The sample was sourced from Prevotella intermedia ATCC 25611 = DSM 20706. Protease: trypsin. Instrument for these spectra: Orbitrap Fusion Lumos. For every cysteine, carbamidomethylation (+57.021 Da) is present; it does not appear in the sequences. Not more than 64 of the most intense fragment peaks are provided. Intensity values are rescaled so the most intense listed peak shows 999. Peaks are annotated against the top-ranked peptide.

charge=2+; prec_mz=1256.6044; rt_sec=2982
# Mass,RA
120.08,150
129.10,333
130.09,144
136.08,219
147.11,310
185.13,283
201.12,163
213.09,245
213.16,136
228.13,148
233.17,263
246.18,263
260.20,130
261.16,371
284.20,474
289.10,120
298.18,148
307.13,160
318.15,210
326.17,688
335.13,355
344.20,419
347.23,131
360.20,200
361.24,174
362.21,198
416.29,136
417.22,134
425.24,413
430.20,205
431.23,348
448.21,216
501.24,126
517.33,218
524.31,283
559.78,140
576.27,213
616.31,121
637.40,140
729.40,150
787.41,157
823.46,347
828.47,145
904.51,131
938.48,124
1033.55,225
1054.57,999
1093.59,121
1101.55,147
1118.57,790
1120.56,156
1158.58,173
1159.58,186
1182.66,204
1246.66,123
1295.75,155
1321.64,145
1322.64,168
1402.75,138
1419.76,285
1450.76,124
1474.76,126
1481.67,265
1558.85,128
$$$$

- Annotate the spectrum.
  147.11 is y1 +K; 260.20 is y2 +L; 361.24 is y3 +T; 524.31 is y4 +Y; 637.40 is y5 +I; 823.46 is y7 +GE; 938.48 is y8 +D; 1101.55 is y9 +Y; 1158.58 is y10 +G; 1321.64 is y11 +Y; 1481.67 is y12 +C; 261.16 is b2 +FL; 362.21 is b3 +T; 129.10 is y1-H2O; 130.09 is y1-NH3; 344.20 is b3-H2O; 233.17 is a2; 120.08 is imm F; 136.08 is imm Y; 1159.58 is y10 M+1; 1322.64 is y11 M+1

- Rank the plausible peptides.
  FLTVANNGTLCYGYDGEIYTLK
Confidence: 99%
Close rivals: none

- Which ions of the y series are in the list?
  y1, y2, y3, y4, y5, y7, y8, y9, y10, y11 and y12.

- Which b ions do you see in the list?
  b2 and b3.